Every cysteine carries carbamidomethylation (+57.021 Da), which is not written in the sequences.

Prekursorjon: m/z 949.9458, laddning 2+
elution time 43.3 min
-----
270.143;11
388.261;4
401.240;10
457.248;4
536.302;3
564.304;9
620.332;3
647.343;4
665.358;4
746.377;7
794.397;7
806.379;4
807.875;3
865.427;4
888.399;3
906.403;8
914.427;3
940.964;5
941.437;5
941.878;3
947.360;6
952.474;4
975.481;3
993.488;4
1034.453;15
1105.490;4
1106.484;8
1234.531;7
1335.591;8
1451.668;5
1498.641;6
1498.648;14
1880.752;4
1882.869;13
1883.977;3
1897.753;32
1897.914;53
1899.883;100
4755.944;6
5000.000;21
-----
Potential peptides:
1. SSLLYTEAQCDENIQK | secure, 99%
Monoisotopic mass: 1897.8728 Da
Share of listed intensity explained: 32%
Cleavages seen: 9 of 15
Measured neutral mass: 1897.877 Da
Stretches of unproven order: S1-L3, D11-N13, I14-K16
Peak annotations: 270.14 = b3-H2O, 388.26 = y3, 401.24 = b4, 564.30 = b5, 647.34 = b6-H2O, 665.36 = b6, 746.38 = y6, 794.40 = b7, 806.38 = y13^2, 865.43 = b8, 888.40 = y7-H2O, 906.40 = y7, 941.44 = parent-NH3^2, 975.48 = b9-H2O, 993.49 = b9, 1034.45 = y8, 1105.49 = y9, 1234.53 = y10, 1335.59 = y11, 1498.65 = y12

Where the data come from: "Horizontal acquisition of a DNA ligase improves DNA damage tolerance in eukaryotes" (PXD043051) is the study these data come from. Sample source (organism): Adineta vaga. Sample conditions: material: whole animal soluble protein extract. Digestion was done with trypsin. The mass spectrometer was timsTOF Pro.